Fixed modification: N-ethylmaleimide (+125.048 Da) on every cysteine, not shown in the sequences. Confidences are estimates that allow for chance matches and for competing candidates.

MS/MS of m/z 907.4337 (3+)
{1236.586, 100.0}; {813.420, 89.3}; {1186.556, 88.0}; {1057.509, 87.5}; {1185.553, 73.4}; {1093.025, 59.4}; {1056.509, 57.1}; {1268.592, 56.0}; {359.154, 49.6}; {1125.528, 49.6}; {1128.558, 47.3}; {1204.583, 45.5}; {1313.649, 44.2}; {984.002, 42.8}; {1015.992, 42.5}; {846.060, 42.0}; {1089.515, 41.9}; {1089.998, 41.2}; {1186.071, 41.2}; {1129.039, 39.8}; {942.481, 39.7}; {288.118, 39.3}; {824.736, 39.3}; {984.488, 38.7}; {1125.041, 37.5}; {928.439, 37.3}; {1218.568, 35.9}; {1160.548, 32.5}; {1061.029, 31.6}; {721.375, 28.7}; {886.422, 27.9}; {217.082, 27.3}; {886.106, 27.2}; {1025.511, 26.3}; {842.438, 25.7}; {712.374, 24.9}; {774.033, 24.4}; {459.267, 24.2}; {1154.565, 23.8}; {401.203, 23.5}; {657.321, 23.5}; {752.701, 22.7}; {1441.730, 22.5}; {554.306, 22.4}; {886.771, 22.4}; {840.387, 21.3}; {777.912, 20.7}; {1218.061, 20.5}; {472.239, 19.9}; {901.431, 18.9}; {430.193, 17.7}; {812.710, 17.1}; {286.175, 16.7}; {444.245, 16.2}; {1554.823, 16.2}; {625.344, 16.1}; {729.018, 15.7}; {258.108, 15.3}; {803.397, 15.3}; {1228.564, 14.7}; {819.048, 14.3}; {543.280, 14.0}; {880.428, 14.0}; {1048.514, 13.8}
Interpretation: AITDAAM[+15.9949]M[+15.9949]AEELKKEQDTSAHLER (prob. 0.99)
Theoretical neutral mass: 2719.2793 Da
Backbone bonds with an ion: 18 of 23
Order taken from the database: A1-I2, A9-E10, H21-R24
Fragment annotation: 1236.586 is y22-CH4SO(2+), 813.420 is y7, 1186.556 is y10 iso1, 1057.509 is y18-CH4SO(2+), 1185.553 is y10, 1093.025 is y19-CH4SO(2+), 1056.509 is y9, 1268.592 is y22(2+), 359.154 is internal TDAA, 1313.649 is y11, 984.002 is y17-CH4SO(2+), 1015.992 is y17(2+), 846.060 is y22(3+), 1089.515 is y18(2+), 1186.071 is y21-CH4SO(2+), 942.481 is y16(2+), 288.118 is internal TDA, 1125.041 is y19(2+), 928.439 is y8, 1218.568 is y21(2+) iso1, 1160.548 is y20(2+), 721.375 is y12(2+), 886.106 is precursor-CH4SO(3+), 842.438 is y14(2+), 712.374 is y6, 401.203 is b4, 657.321 is y11(2+), 1441.730 is y12, 554.306 is y4, 777.912 is y13(2+), 1218.061 is y21(2+), 472.239 is b5, 901.431 is precursor-H2O(3+), 286.175 is b3, 444.245 is a5, 1554.823 is y13, 625.344 is y5, 258.108 is internal DAA, 543.280 is b6

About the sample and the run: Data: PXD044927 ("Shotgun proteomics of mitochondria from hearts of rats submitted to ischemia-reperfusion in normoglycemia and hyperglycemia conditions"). The sample material stems from Rattus norvegicus. The peptides result from digestion with trypsin. Source instrument: Q Exactive HF.